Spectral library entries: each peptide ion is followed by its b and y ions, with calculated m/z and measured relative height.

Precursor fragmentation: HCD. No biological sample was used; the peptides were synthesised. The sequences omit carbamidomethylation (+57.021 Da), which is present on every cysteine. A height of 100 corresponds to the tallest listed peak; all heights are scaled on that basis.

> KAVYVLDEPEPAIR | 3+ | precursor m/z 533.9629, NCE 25
175.12 3 y1
228.65 23 y4^2
288.20 1 y2
299.21 7 b3
337.72 3 b6^2
341.70 100 y6^2
359.24 3 y3
395.23 4 b7^2
406.22 2 y7^2
456.29 81 y4
459.75 5 b8^2
462.27 7 b4
463.73 1 y8^2
508.28 4 b9^2
520.27 2 y9^2
561.34 39 b5
572.80 3 b10^2
585.34 10 y5
674.42 21 b6
682.39 68 y6
789.45 31 b7
811.43 5 y7
918.49 43 b8
926.46 8 y8
1144.59 4 b10

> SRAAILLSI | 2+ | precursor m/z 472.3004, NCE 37
132.10 36 y1
219.13 50 y2
244.14 4 b2
315.18 2 b3
386.21 13 b4
499.30 60 b5
612.38 100 b6
725.47 27 b7
812.50 6 b8

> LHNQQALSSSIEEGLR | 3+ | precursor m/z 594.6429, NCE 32
175.12 13 y1
247.13 6 b4^2
251.15 14 b2
288.20 3 y2
302.16 1 y5^2
311.16 19 b5^2
345.22 29 y3
346.68 25 b6^2
358.70 4 y6^2
365.19 5 b3
403.22 10 b7^2
446.74 13 b8^2
474.27 37 y4
493.25 10 b4
581.31 1 y11^2
603.31 100 y5
621.31 26 b5
692.35 74 b6
716.39 41 y6
803.43 42 y7
805.43 23 b7
890.46 38 y8
892.46 8 b8
977.49 70 y9
979.50 6 b9
1066.53 3 b10
1090.57 10 y10
1161.61 3 y11

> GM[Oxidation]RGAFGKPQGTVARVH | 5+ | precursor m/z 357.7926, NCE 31
156.08 100 y1
181.09 12 b3^2
206.13 2 y3^2
209.60 3 b4^2
241.65 5 y4^2
255.15 10 y2
291.18 10 y5^2
322.18 44 y9^3
341.70 8 y6^2
361.17 8 b3
364.88 5 y10^3
370.21 12 y7^2
383.89 12 y11^3
411.25 15 y3
418.19 8 b4
432.91 8 y12^3
434.24 14 y8^2
482.28 69 y4
482.77 94 y9^2
489.22 11 b5
546.82 4 y10^2
575.33 15 y11^2
581.35 36 y5
636.29 4 b6
682.40 15 y6
739.42 67 y7
867.48 23 y8
964.53 11 y9

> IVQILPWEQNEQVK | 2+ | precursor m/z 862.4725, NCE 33
147.11 3 y1
213.16 15 b2
341.22 100 b3
454.30 31 b4
567.39 5 b5
579.28 8 y9^2
617.33 6 y5
635.82 4 y10^2
745.38 7 y6
874.43 7 y7
1060.51 7 y8
1157.56 78 y9
1270.64 10 y10
1383.73 5 y11